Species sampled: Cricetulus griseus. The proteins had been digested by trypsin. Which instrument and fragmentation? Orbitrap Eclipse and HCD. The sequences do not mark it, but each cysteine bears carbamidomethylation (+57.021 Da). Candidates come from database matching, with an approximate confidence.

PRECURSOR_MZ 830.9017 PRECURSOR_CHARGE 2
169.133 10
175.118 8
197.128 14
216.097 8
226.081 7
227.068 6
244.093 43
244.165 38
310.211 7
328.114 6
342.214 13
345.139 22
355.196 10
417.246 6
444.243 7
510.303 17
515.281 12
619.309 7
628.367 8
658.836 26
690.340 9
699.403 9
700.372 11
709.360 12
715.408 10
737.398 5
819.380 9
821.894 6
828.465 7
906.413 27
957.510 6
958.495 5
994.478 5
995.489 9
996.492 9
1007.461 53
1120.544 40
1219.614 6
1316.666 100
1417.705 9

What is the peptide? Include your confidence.
NETPVLTSEASDLER (prob. 0.99)

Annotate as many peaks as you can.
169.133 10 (internal PV-CO)
175.118 8 (y1)
197.128 14 (internal PV)
216.097 8 (a2)
226.081 7 (b2-H2O)
227.068 6 (b2-NH3)
244.093 43 (b2)
244.165 38 (?)
310.211 7 (internal PVL)
328.114 6 (b3-NH3)
342.214 13 (?)
345.139 22 (b3)
355.196 10 (?)
417.246 6 (y3)
444.243 7 (?)
510.303 17 (?)
515.281 12 (?)
619.309 7 (?)
628.367 8 (?)
658.836 26 (y12++)
690.340 9 (y6)
699.403 9 (?)
700.372 11 (?)
709.360 12 (y13++)
715.408 10 (?)
737.398 5 (?)
819.380 9 (y7)
821.894 6 (prec-H2O++)
828.465 7 (?)
906.413 27 (y8)
957.510 6 (?)
958.495 5 (?)
994.478 5 (?)
995.489 9 (?)
996.492 9 (?)
1007.461 53 (y9)
1120.544 40 (y10)
1219.614 6 (y11)
1316.666 100 (y12)
1417.705 9 (y13)

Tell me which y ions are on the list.
y1, y3, y6, y7, y8, y9, y10, y11, y12 and y13.